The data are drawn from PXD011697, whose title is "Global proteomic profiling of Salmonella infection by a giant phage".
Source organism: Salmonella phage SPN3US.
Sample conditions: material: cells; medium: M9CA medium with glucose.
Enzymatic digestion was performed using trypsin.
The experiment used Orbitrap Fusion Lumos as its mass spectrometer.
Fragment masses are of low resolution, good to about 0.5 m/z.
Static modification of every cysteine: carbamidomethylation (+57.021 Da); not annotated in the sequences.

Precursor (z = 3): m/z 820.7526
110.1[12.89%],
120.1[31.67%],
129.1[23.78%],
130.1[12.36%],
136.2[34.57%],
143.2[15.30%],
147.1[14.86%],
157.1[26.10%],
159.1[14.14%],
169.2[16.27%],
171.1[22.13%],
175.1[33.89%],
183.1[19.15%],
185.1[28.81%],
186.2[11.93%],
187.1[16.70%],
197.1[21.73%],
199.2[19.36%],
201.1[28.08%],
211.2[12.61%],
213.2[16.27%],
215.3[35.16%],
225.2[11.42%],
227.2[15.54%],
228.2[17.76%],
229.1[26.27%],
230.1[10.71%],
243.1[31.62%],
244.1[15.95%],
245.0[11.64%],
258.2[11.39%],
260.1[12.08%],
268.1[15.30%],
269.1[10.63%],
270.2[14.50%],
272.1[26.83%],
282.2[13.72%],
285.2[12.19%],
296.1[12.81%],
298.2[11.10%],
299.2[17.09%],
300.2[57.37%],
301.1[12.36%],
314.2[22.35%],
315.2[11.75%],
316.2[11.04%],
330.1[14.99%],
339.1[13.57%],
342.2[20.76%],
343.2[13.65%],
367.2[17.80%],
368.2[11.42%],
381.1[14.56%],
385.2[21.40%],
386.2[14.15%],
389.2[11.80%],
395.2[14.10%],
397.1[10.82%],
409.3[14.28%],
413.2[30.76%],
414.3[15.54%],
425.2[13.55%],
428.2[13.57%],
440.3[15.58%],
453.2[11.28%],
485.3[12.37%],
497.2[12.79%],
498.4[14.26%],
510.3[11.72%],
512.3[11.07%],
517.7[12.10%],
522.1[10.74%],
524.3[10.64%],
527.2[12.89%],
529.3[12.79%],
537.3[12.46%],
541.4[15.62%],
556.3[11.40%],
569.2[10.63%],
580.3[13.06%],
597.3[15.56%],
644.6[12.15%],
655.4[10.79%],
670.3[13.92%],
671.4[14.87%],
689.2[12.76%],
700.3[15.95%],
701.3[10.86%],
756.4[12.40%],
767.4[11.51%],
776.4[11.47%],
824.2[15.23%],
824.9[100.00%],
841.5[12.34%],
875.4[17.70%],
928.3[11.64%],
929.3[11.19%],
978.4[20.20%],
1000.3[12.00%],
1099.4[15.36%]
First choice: ALDILNATPPDVFN(+0.98)HNLENVPR
Estimated probability: 90%
Not ruled out: none
Mods: deamidation on N14
Precursor mass error: -3.5 ppm
Matched intensity: 29%
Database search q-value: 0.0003
Residues the ladder does not order: A1-L2, L5-A7, P10-D11, V12-N14, N16-E18, N19-V20
Matched peaks: 110.1 is H immonium; 120.1 is F immonium; 157.1 is a2 or y1-H2O; 175.1 is y1; 185.1 is b2; 243.1 is y4++; 272.1 is y2; 300.2 is b3; 395.2 is b4-H2O; 413.2 is b4; 485.3 is y4; 597.3 is y5-NH3; 670.3 is y11++; 776.4 is y13++; 824.9 is y14++; 841.5 is y7; 875.4 is y15++; 978.4 is y8